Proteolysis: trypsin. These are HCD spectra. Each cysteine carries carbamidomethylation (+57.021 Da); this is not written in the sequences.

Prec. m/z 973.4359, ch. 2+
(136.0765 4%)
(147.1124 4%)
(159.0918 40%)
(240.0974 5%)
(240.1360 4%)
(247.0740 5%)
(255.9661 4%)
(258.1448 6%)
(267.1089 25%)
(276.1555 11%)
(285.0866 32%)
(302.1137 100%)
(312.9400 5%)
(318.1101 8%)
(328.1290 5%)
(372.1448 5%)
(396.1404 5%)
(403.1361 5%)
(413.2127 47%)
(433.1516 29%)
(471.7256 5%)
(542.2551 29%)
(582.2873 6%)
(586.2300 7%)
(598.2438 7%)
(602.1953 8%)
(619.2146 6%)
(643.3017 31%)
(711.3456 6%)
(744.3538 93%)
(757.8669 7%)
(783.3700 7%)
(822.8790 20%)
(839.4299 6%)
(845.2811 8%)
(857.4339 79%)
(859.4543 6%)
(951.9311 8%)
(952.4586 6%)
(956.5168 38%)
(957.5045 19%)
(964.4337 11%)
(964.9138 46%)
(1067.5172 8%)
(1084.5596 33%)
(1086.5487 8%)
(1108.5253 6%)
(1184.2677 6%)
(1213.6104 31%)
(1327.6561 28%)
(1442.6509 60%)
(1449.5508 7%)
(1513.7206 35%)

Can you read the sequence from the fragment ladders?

In neutral form, the 2+ precursor at m/z 973.4359 has a mass of 1944.857 Da.

y ladder, read from the C-terminal end, beginning with water plus a proton (19.018):
y1 147.1124: +128.0946 = K
y2 276.1555: +129.0431 = E
y3 413.2127: +137.0572 = H
y4 542.2551: +129.0424 = E
y5 643.3017: +101.0466 = T
y6 744.3538: +101.0521 = T
y7 857.4339: +113.0801 = L/I
y8 956.5168: +99.0829 = V
y9 1084.5596: +128.0428 = Q
y10 1213.6104: +129.0508 = E
y11 1327.6561: +114.0457 = N
y? 1513.7206: +186.0645 = possibly W, or A + D, or E + G (order not shown)
Between the last y ion and the whole peptide (MH+): 432.14 = a gap, not read here

b series read N-terminus first; origin at a proton (1.007):
b2 302.1137: +301.1064 = possibly D + W (order not shown)
b3 433.1516: +131.0379 = M
b? 619.2146: +186.0630 = possibly W, or A + D, or E + G (order not shown)

From these steps alone: [301.1064 Da]M[186.0630 Da]NEQVLTTEHEK. L = Leu or Ile.

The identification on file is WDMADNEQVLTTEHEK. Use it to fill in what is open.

WD weighs 301.106, for the gap of 301.1064.
AD weighs 186.064, for the gap of 186.0630.
Peptide mass: 1944.852 Da (calculated).

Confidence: secure
Peak identities: b2 = 302.1137, y6 = 744.3538, y7 = 857.4339, y12 = 1442.6509, y3 = 413.2127, precursor-NH3++ = 964.9138, immonium W = 159.0918, y8 = 956.5168, y13 = 1513.7206, y9 = 1084.5596, y5 = 643.3017, y10 = 1213.6104, b3 = 433.1516, y4 = 542.2551, y11 = 1327.6561, internal EH = 267.1089, y14++ = 822.8790, y2 = 276.1555, precursor-H2O++ = 964.4337, internal DMA = 318.1101, y9-NH3 = 1067.5172, b7-NH3 = 845.2811, b5 = 619.2146, y7-H2O = 839.4299, y2-H2O = 258.1448, internal DM = 247.0740, y1 = 147.1124